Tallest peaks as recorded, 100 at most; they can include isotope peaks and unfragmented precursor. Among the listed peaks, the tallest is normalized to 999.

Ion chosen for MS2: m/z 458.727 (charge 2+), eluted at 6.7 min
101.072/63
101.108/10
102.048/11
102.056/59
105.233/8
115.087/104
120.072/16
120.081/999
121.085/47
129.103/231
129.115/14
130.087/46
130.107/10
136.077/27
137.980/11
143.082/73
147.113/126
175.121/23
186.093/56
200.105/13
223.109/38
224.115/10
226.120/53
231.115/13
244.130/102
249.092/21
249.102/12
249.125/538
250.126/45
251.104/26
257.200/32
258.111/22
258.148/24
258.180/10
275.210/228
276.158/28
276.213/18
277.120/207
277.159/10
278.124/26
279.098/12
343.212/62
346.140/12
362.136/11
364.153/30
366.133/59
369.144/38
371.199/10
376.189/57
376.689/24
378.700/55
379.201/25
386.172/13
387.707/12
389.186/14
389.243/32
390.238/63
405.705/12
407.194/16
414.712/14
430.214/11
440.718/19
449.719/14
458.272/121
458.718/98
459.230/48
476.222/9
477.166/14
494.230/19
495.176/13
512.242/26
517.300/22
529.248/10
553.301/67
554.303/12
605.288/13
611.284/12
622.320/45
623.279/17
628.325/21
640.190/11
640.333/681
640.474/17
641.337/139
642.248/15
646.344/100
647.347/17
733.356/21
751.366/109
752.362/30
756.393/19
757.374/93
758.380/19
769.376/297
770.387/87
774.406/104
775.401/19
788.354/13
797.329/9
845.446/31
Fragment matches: 147.113 y1, 275.210 y2, 390.238 y3, 553.301 y4, 640.333 y5, 769.376 y6, 277.120 b2, 364.153 b3, 642.248 b5, 129.103 y1-18, 130.087 y1-17, 257.200 y2-18, 258.180 y2-17, 622.320 y5-18, 751.366 y6-18, 376.189 y6-18^2+, 346.140 b3-18, 249.125 a2, 449.719 precursor-18^2+, 223.109 int SY-28, 244.130 int DK, 251.104 int SY, 279.098 int YD, 366.133 int SYD, 407.194 int YDK, 494.230 int SYDK, 495.176 int ESYD, 101.108 imm(K), 102.056 imm(E), 120.081 imm(F), 136.077 imm(Y), 121.085 imm(F) iso1, 130.107 y1-18 iso1, 224.115 int SY-28 iso1, 250.126 a2 iso1, 276.213 y2 iso1, 278.124 b2 iso1, 376.689 y6-18^2+ iso1, 554.303 y4 iso1, 641.337 y5 iso1
Candidates, best first:
1. FESYDKK [confident, 99%]
Modifications: none | Calculated mass: 915.4338 Da | Backbone bonds with an ion: 6 of 6 | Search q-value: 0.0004 | Protein: Integration host factor subunit alpha (C3Y92_00740, A0A4P6HFG9) | Position in protein: 55-61 | Measured neutral mass: 915.439 Da | Order not shown by the fragments: none
Looks chimeric with: AAQEQLEK, 2+, precursor 458.74. Ions: 143.082 b2, 276.158 y2, 389.243 y3, 517.300 y4, 646.344 y5, 774.406 y6, 845.446 y7

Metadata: For digestion, trypsin was used. Peptides were fragmented with HCD and the spectra were recorded on Orbitrap Exploris 480.